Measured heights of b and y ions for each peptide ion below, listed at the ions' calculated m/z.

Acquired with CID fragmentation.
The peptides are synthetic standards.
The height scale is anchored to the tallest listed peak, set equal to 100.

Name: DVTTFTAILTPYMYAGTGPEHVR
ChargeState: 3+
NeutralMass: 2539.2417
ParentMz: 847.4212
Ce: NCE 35
masses: [274.187, 316.150, 319.174, 398.209, 411.246, 417.198, 462.238, 540.289, 564.266, 609.290, 637.342, 665.314, 690.822, 694.363, 736.351, 739.348, 789.872, 795.411, 849.435, 852.432, 902.956, 923.469, 938.475, 962.519, 988.999, 1062.533, 1063.567, 1086.533, 1113.057, 1160.620, 1163.580, 1183.572, 1217.573, 1323.683, 1380.636, 1454.724, 1477.689, 1578.737, 1617.787, 1688.824]
heights: [1, 1, 1, 1, 1, 3, 1, 1, 3, 3, 3, 5, 3, 4, 10, 36, 100, 8, 1, 3, 46, 4, 24, 20, 58, 29, 17, 5, 14, 1, 21, 3, 1, 1, 1, 1, 1, 1, 1, 1]
assignment: ["y2+", "b3+", "y5++", "y7++", "y3+", "b4+", "y9++", "y4+", "b5+", "y11++", "y5+", "b6+", "y12++", "y6+", "b7+", "y13++", "y14++", "y7+", "b8+", "y8+", "y16++", "y9+", "y17++", "b9+", "y18++", "y19++", "b10+", "y10+", "y20++", "b11+", "y21++", "b22++", "y11+", "b12+", "y12+", "b13+", "y13+", "y14+", "b14+", "b15+"]

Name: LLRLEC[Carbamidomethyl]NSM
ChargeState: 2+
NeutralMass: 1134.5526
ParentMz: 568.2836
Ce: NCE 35
masses: [227.175, 237.090, 313.205, 351.133, 383.277, 393.221, 450.242, 455.199, 493.758, 496.361, 511.164, 625.403, 640.207, 753.291, 785.434, 899.477, 909.392, 986.509, 1022.476]
heights: [4, 14, 3, 4, 19, 4, 7, 3, 100, 11, 24, 44, 4, 12, 20, 28, 14, 20, 1]
assignment: ["b2+", "y2+", "b5++", "y3+", "b3+", "b6++", "b7++", "y7++", "b8++", "b4+", "y4+", "b5+", "y5+", "y6+", "b6+", "b7+", "y7+", "b8+", "y8+"]

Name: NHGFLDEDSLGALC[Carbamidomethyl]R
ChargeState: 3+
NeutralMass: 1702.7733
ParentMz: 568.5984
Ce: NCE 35
masses: [168.078, 175.119, 224.620, 228.603, 252.109, 260.139, 285.145, 288.650, 309.131, 335.150, 342.659, 345.192, 388.708, 407.180, 446.221, 448.234, 456.199, 464.693, 508.209, 510.743, 519.271, 568.256, 569.283, 576.292, 593.262, 624.798, 628.781, 684.310, 685.323, 689.376, 698.332, 765.338, 776.408, 795.372, 813.353, 891.435, 928.380, 1015.412, 1020.478, 1128.496, 1135.505, 1185.517, 1248.589, 1256.554]
heights: [1, 7, 1, 4, 1, 1, 1, 3, 1, 16, 1, 6, 3, 1, 2, 36, 4, 2, 20, 3, 19, 1, 1, 100, 28, 1, 43, 6, 28, 6, 1, 14, 2, 1, 1, 1, 3, 9, 1, 1, 1, 1, 1, 1]
assignment: ["y2++", "y1+", "y3++", "b4++", "b2+", "y4++", "b5++", "y5++", "b3+", "y2+", "b6++", "y6++", "y7++", "b7++", "y8++", "y3+", "b4+", "b8++", "b9++", "y9++", "y4+", "y10++", "b5+", "y5+", "b11++", "y11++", "b12++", "b6+", "b13++", "y6+", "y12++", "b14++", "y7+", "y14++", "b7+", "y8+", "b8+", "b9+", "y9+", "b10+", "y10+", "b11+", "y11+", "b12+"]

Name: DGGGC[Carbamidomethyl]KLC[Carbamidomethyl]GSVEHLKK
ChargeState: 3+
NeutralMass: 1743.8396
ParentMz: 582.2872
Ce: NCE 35
masses: [173.056, 230.077, 263.179, 275.208, 287.099, 288.116, 327.700, 344.658, 377.235, 388.292, 420.751, 424.673, 447.129, 449.261, 453.184, 496.700, 525.351, 529.277, 546.234, 575.224, 585.819, 610.755, 649.866, 654.393, 679.285, 688.308, 729.881, 735.827, 753.462, 758.392, 786.903, 799.874, 815.414, 840.494, 848.339, 897.515, 905.360, 992.392, 1057.546, 1091.461, 1170.630, 1220.503, 1298.725, 1357.562, 1470.646]
heights: [2, 3, 4, 7, 3, 1, 2, 2, 5, 6, 4, 2, 6, 8, 2, 4, 53, 19, 11, 1, 2, 2, 10, 25, 20, 18, 18, 27, 12, 30, 45, 100, 9, 6, 5, 16, 4, 5, 4, 3, 1, 4, 1, 1, 1]
assignment: ["b2+", "b3+", "y4++", "y2+", "b4+", "b6++", "y5++", "b7++", "y6++", "y3+", "y7++", "b8++", "b5+", "y8++", "b9++", "b10++", "y4+", "y9++", "b11++", "b6+", "y10++", "b12++", "y11++", "y5+", "b13++", "b7+", "y12++", "b14++", "y6+", "y13++", "y14++", "b15++", "y15++", "y7+", "b8+", "y8+", "b9+", "b10+", "y9+", "b11+", "y10+", "b12+", "y11+", "b13+", "b14+"]

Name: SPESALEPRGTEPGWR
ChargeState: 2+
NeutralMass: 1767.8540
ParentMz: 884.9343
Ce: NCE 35
masses: [314.135, 361.198, 401.167, 418.220, 472.204, 515.273, 528.273, 563.280, 585.288, 592.794, 627.802, 644.315, 649.336, 676.328, 684.855, 704.839, 714.330, 728.371, 745.363, 792.892, 797.878, 802.384, 811.383, 841.418, 958.485, 967.484, 1024.506, 1055.538, 1125.553, 1184.581, 1254.596, 1297.665, 1351.649, 1408.670, 1455.734, 1594.750]
heights: [2, 1, 3, 1, 2, 87, 24, 1, 4, 1, 2, 2, 2, 1, 3, 1, 12, 44, 2, 22, 2, 14, 3, 4, 1, 4, 1, 36, 3, 2, 100, 1, 3, 3, 1, 10]
assignment: ["b3+", "y2+", "b4+", "y3+", "b5+", "y4+", "y9++", "b11++", "b6+", "y10++", "b12++", "y5+", "y11++", "b13++", "y12++", "b14++", "b7+", "y13++", "y6+", "y14++", "b15++", "y7+", "b8+", "y15++", "y8+", "b9+", "b10+", "y9+", "b11+", "y10+", "b12+", "y11+", "b13+", "b14+", "y13+", "b15+"]

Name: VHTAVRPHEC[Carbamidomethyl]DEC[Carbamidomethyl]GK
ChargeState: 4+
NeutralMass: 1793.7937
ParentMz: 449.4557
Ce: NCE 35
masses: [147.113, 182.586, 204.134, 205.113, 222.134, 237.135, 247.107, 300.172, 304.621, 332.698, 338.182, 343.186, 345.460, 364.165, 377.811, 381.224, 384.636, 396.529, 409.219, 434.872, 449.157, 449.754, 462.868, 477.886, 486.547, 493.208, 508.288, 514.275, 517.687, 520.229, 531.230, 550.237, 565.916, 566.213, 594.291, 608.234, 644.264, 651.804, 664.389, 693.798, 716.325, 729.317, 761.442, 768.265, 779.840, 796.341, 897.308, 898.501, 1034.367, 1131.419]
heights: [1, 1, 3, 1, 1, 17, 1, 2, 1, 1, 2, 6, 1, 11, 1, 3, 3, 7, 1, 11, 1, 1, 1, 5, 3, 8, 1, 12, 1, 100, 1, 2, 58, 58, 1, 12, 3, 2, 1, 6, 3, 2, 1, 5, 4, 1, 1, 1, 1, 1]
assignment: ["y1+", "y3++", "y2+", "b4++", "b6+++", "b2+", "y4++", "b8+++", "y5++", "b6++", "b3+", "b9+++", "y8+++", "y3+", "y9+++", "b7++", "y6++", "b10+++", "b4+", "b11+++", "y7++", "b8++", "y11+++", "b12+++", "y12+++", "y4+", "b5+", "b9++", "y8++", "y13+++", "b13+++", "b14+++", "y14+++", "y9++", "b10++", "y5+", "y10++", "b11++", "b6+", "y11++", "b12++", "y12++", "b7+", "y6+", "y13++", "b13++", "y7+", "b8+", "y8+", "y9+"]

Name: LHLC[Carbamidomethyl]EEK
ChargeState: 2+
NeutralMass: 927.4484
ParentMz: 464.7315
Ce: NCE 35
masses: [147.113, 251.150, 276.155, 283.118, 327.157, 364.234, 405.198, 408.189, 524.265, 565.229, 653.308, 678.313, 782.350, 815.372]
heights: [4, 55, 17, 2, 1, 19, 4, 89, 3, 19, 30, 100, 12, 4]
assignment: ["y1+", "b2+", "y2+", "y4++", "b5++", "b3+", "y3+", "y6++", "b4+", "y4+", "b5+", "y5+", "b6+", "y6+"]

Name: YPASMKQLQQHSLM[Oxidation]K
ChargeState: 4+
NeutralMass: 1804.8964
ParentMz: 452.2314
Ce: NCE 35
masses: [147.113, 204.120, 211.113, 247.636, 261.123, 294.148, 296.485, 316.165, 332.160, 334.180, 380.195, 403.697, 407.232, 419.193, 419.564, 438.220, 444.224, 460.239, 463.244, 467.231, 492.255, 494.264, 524.268, 548.285, 564.795, 588.298, 628.843, 631.323, 656.827, 678.328, 694.363, 700.343, 737.879, 759.382, 773.397, 806.387, 830.403, 887.440, 1000.524, 1128.583]
heights: [3, 1, 1, 1, 5, 1, 1, 2, 1, 1, 3, 4, 10, 1, 5, 6, 16, 1, 2, 1, 5, 10, 2, 100, 9, 1, 8, 2, 1, 2, 1, 1, 6, 1, 2, 2, 1, 1, 1, 1]
assignment: ["y1+", "y3++", "y5+++", "y4++", "b2+", "y2+", "y7+++", "y5++", "b3+", "y8+++", "y6++", "b7++", "y3+", "b4+", "y10+++", "b11+++", "y7++", "b8++", "y11+++", "b12+++", "y12+++", "y4+", "b9++", "y14+++", "y9++", "b10++", "y10++", "y5+", "b11++", "b6+", "y11++", "b12++", "y12++", "y6+", "y13++", "b7+", "b14++", "y7+", "y8+", "y9+"]

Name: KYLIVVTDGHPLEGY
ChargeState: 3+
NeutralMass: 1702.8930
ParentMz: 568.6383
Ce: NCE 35
masses: [182.081, 203.128, 239.103, 292.166, 309.205, 358.739, 368.145, 386.685, 405.250, 409.263, 444.198, 466.776, 481.229, 494.722, 495.287, 518.334, 544.256, 578.282, 593.791, 612.343, 617.402, 650.333, 668.885, 715.341, 716.471, 733.406, 761.917, 772.362, 788.406, 817.518, 887.389, 932.545, 988.437, 989.567, 1087.505, 1126.625]
heights: [11, 1, 14, 1, 1, 5, 4, 1, 1, 6, 1, 3, 1, 8, 2, 4, 5, 2, 1, 1, 8, 1, 15, 1, 7, 100, 96, 4, 2, 1, 4, 1, 4, 2, 1, 1]
assignment: ["y1+", "b3++", "y2+", "b2+", "b5++", "b6++", "y3+", "y7++", "b3+", "b7++", "y8++", "b8++", "y4+", "y9++", "b9++", "b4+", "y10++", "y5+", "y11++", "b11++", "b5+", "y12++", "b12++", "y6+", "b6+", "b13++", "b14++", "y7+", "y14++", "b7+", "y8+", "b8+", "y9+", "b9+", "y10+", "b10+"]

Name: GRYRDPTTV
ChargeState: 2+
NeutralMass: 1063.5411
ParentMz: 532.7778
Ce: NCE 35
masses: [214.130, 219.134, 267.151, 320.182, 324.664, 344.685, 373.191, 377.193, 417.234, 474.238, 504.267, 648.321, 688.362, 846.422, 851.426, 947.469]
heights: [2, 14, 6, 3, 96, 3, 4, 6, 74, 100, 14, 68, 2, 1, 9, 4]
assignment: ["b2+", "y2+", "b4++", "y3+", "b5++", "y6++", "b6++", "b3+", "y4+", "b8++", "y8++", "b5+", "y6+", "b7+", "y7+", "b8+"]